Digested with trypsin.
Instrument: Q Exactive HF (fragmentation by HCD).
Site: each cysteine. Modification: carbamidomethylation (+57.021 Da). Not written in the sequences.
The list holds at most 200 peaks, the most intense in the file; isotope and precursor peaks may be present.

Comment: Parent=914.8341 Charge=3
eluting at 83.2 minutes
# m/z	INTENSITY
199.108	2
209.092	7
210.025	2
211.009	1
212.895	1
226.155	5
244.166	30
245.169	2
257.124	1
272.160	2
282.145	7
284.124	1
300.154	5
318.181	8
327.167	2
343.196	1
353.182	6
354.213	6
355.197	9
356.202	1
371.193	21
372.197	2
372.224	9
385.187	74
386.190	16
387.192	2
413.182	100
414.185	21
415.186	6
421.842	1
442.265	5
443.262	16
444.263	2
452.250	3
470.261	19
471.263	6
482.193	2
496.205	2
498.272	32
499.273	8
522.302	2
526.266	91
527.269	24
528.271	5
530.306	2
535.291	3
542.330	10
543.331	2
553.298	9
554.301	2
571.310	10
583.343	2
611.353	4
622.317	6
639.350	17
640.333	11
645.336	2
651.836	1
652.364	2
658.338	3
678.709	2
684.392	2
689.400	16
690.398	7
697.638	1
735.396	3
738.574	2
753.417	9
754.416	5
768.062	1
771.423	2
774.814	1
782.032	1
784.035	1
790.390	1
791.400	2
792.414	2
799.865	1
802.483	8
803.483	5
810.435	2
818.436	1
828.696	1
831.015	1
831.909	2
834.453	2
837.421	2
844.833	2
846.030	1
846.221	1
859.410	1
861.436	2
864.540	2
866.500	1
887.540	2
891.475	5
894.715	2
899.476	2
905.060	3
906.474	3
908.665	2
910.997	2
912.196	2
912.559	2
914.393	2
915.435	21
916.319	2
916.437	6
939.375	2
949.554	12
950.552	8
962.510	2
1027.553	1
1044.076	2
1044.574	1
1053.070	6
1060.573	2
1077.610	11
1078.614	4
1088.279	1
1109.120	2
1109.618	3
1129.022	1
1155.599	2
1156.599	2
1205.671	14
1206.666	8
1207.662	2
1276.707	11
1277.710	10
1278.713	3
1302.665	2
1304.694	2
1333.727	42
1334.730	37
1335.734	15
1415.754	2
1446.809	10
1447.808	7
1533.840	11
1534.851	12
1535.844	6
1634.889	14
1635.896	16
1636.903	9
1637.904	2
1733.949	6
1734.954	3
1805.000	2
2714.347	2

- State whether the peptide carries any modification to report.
  Yes; cyclisation to pyroglutamate on the N-terminus.

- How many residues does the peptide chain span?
  The peptide has 26 residues.

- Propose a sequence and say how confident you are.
  [-17.0265]-QPGFLIPTTAVTSIGAQQFIFVAQPK
Estimated confidence: 0.99

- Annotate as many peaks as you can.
  199.11	internal PT
209.09	b2
226.16	y2-H2O
244.17	y2
245.17	y2 M+1
257.12	internal QQ
272.16	internal TAV
282.15	internal PTT-H2O
300.15	internal PTT
318.18	internal GFL
354.21	y3-H2O
355.20	y3-NH3
356.20	y3-NH3 M+1
371.19	internal PTTA
372.20	internal PTTA M+1
372.22	y3
385.19	a4
386.19	a4 M+1
387.19	a4 M+2
413.18	b4
414.19	b4 M+1
415.19	b4 M+2
443.26	y4
444.26	y4 M+1
470.26	internal PTTAV
471.26	internal PTTAV M+1
498.27	a5
499.27	a5 M+1
526.27	b5
527.27	b5 M+1
528.27	b5 M+2
542.33	y5
543.33	y5 M+1
571.31	internal PTTAVT
611.35	a6
639.35	b6
689.40	y6
690.40	y6 M+1
802.48	y7
803.48	y7 M+1
949.55	y8
950.55	y8 M+1
1077.61	y9
1078.61	y9 M+1
1109.12	y21(2+)
1109.62	y21(2+) M+1
1205.67	y10
1206.67	y10 M+1
1207.66	y10 M+2
1276.71	y11
1277.71	y11 M+1
1278.71	y11 M+2
1333.73	y12
1334.73	y12 M+1
1335.73	y12 M+2
1446.81	y13
1447.81	y13 M+1
1533.84	y14
1534.85	y14 M+1
1535.84	y14 M+2
1634.89	y15
1635.90	y15 M+1
1636.90	y15 M+2
1637.90	y15 M+3
1733.95	y16
1734.95	y16 M+1
1805.00	y17